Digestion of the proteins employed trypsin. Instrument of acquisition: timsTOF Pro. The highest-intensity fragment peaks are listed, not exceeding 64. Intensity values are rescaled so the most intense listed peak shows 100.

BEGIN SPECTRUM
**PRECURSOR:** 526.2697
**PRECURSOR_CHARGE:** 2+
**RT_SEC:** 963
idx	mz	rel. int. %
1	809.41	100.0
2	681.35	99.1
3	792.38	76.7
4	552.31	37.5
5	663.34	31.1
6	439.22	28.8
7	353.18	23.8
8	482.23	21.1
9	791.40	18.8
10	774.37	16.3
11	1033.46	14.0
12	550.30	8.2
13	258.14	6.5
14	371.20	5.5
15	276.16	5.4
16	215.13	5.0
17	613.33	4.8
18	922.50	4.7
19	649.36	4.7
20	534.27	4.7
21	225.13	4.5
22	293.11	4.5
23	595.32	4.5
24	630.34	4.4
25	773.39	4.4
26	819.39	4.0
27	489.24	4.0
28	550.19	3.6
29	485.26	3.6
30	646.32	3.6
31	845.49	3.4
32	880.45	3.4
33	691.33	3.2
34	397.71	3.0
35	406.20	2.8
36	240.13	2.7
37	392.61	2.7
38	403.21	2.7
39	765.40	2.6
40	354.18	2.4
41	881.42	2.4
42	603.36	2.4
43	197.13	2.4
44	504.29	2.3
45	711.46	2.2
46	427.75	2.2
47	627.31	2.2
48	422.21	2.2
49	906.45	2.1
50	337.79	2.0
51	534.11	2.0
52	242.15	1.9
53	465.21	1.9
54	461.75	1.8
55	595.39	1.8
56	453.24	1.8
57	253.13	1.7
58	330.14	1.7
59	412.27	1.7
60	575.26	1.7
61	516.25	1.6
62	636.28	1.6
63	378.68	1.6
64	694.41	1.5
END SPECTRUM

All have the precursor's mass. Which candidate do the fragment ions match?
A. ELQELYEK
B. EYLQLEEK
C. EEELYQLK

A. Matches among the b and y ions: 8 for A, 4 for B and 3 for C.

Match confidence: very strong, 98%
Labelled peaks: 439.22 is y3+, 552.31 is y4+, 681.35 is y5+, 809.41 is y6+, 922.50 is y7+, 461.75 is y7++, 371.20 is b3+, 613.33 is b5+, 663.34 is y5-H2O+, 791.40 is y6-H2O+, 792.38 is y6-NH3+, 453.24 is y7-NH3++, 225.13 is b2-H2O+, 353.18 is b3-H2O+, 482.23 is b4-H2O+, 595.32 is b5-H2O+, 242.15 is internal-LQ, 293.11 is internal-YE, 406.20 is internal-ELY